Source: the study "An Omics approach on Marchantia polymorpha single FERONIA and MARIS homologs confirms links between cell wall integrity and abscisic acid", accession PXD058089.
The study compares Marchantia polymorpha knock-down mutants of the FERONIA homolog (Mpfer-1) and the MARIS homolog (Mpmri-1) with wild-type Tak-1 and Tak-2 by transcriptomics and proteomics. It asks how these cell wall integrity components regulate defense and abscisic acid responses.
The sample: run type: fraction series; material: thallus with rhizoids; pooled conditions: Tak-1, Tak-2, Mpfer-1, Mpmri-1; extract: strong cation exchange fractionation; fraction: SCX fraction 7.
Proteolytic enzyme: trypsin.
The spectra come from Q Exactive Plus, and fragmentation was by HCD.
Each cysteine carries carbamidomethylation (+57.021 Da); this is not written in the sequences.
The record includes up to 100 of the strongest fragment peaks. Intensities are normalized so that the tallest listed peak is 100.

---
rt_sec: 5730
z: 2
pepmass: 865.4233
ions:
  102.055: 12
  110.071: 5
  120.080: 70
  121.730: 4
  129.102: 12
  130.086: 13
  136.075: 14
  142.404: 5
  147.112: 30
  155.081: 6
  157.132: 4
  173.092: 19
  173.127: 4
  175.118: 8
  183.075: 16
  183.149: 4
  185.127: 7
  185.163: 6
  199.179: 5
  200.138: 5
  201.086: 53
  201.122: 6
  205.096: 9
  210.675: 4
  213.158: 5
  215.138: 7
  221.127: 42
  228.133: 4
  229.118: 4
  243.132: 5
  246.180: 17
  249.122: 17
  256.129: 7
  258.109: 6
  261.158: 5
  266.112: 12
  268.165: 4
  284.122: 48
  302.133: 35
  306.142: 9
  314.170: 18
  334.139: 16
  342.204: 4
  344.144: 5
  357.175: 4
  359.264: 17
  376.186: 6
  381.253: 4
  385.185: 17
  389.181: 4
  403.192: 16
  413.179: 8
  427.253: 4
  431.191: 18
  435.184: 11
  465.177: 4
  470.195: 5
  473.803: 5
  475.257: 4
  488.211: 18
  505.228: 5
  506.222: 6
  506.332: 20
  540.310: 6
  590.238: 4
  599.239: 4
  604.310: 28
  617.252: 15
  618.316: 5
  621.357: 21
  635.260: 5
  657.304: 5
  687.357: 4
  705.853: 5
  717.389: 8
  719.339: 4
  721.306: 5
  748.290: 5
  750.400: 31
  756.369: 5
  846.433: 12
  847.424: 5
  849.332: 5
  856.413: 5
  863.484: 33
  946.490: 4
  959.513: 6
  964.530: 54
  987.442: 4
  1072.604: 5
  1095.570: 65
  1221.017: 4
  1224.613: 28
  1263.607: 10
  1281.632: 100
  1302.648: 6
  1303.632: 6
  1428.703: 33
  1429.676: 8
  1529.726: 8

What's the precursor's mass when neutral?
Taking the proton mass 1.00728 off the m/z and then multiplying by 2 gives 1728.832 Da.

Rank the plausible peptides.
EATFGEMTLEDFLVK, probability 99%

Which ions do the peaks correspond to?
{"a1": 102.055, "immonium F": 120.080, "y1-H2O": 129.102, "y1-NH3": 130.086, "y1": 147.112, "a2": 173.092, "b2-H2O": 183.075, "internal LV-CO": 185.163, "b2": 201.086, "internal FG": 205.096, "internal LV": 213.158, "internal TL": 215.138, "internal TF-CO": 221.127, "internal LE": 243.132, "y2": 246.180, "internal TF": 249.122, "internal FL": 261.158, "b3-H2O": 284.122, "b3": 302.133, "internal TFG": 306.142, "internal FGE": 334.139, "y3": 359.264, "internal DFL": 376.186, "b4-H2O": 431.191, "internal TFGE": 435.184, "internal FGEM": 465.177, "b5-H2O": 488.211, "internal LEDF": 505.228, "b5": 506.222, "y4": 506.332, "b6-H2O": 617.252, "y5": 621.357, "b6": 635.260, "y12-H2O^2": 705.853, "b7-H2O": 748.290, "y6": 750.400, "y13-H2O^2": 756.369, "b8-H2O": 849.332, "prec-H2O^2": 856.413, "y7": 863.484, "y8": 964.530, "y9": 1095.570, "y10": 1224.613, "y11": 1281.632, "y12": 1428.703}